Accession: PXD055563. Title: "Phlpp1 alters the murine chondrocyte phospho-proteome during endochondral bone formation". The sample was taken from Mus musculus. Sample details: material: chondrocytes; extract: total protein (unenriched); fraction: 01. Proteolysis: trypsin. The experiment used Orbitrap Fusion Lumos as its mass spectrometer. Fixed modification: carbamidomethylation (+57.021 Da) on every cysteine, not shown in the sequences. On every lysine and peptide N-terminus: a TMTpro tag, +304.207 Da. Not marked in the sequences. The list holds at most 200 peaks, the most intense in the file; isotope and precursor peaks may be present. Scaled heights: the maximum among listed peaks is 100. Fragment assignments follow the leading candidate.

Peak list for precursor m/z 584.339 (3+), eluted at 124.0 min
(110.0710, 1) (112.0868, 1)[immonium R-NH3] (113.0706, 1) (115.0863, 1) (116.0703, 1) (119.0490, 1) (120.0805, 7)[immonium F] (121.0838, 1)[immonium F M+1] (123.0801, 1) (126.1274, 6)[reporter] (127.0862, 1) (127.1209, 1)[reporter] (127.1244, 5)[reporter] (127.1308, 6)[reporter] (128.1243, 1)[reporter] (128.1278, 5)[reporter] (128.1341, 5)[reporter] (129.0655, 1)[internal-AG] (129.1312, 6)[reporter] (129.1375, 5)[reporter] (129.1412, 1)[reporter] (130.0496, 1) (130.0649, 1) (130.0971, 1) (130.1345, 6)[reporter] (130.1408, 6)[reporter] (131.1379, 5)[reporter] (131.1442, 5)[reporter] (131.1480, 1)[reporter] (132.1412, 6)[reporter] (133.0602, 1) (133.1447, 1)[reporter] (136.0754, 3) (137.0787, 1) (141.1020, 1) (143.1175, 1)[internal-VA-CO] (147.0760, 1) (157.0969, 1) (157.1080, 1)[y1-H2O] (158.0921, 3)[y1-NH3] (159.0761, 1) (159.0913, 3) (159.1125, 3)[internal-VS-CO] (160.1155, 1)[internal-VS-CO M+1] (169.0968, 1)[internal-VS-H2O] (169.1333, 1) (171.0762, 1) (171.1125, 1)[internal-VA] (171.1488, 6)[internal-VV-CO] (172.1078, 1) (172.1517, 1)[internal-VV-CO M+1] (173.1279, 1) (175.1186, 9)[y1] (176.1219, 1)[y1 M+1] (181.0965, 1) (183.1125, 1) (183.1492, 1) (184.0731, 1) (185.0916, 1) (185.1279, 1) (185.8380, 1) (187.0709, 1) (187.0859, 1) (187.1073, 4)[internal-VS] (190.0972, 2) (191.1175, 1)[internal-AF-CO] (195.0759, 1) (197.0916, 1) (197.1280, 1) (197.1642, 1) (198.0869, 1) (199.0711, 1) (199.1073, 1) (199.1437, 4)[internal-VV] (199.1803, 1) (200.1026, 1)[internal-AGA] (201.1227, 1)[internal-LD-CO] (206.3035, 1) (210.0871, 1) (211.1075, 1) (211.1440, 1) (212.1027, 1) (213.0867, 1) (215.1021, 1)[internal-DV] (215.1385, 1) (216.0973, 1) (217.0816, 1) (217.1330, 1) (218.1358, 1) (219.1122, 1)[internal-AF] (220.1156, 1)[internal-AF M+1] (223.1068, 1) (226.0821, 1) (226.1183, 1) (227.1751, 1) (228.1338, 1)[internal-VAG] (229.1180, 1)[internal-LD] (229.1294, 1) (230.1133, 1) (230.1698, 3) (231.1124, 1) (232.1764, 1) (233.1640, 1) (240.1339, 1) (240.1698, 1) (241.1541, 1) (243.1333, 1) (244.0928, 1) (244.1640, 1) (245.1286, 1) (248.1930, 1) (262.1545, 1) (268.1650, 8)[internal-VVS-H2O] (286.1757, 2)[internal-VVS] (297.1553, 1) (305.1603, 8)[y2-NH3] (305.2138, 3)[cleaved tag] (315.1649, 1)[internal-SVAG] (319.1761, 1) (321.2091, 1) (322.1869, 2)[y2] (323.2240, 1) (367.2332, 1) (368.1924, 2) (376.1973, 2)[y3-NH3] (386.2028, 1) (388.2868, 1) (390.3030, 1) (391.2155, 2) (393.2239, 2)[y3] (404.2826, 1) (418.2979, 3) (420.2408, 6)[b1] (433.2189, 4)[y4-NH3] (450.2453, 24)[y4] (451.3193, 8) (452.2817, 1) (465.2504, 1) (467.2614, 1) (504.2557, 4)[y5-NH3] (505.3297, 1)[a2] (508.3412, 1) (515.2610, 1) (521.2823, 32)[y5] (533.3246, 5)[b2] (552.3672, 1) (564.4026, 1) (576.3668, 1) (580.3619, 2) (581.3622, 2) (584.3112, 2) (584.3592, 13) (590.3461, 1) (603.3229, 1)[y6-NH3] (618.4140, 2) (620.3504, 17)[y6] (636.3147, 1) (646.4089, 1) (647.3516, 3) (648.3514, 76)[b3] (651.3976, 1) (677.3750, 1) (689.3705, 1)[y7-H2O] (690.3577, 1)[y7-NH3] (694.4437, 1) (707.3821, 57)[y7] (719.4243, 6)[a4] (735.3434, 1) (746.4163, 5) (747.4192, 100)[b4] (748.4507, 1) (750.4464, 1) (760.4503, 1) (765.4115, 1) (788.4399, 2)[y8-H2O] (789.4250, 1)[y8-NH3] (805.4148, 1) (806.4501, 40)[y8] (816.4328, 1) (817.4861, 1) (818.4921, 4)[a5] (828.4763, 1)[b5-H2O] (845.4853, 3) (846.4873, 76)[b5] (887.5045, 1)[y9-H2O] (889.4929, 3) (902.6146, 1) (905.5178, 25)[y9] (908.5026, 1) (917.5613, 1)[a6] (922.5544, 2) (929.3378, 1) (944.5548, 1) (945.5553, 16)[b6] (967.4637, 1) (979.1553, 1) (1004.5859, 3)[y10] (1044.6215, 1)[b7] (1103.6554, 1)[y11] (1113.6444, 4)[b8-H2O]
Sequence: DLDVVVVSVAGAFR
Reliability: confident
Modifications: only the fixed ones; Calculated monoisotopic mass: 1749.9950 Da; Intensity explained: 85%; Backbone bonds with an ion: 13 of 13; From protein: Atlastin-3 (Atl3, Q91YH5); Taxon: Mus musculus; Observed mass: 1749.995 Da; Residues whose order the peaks leave open: none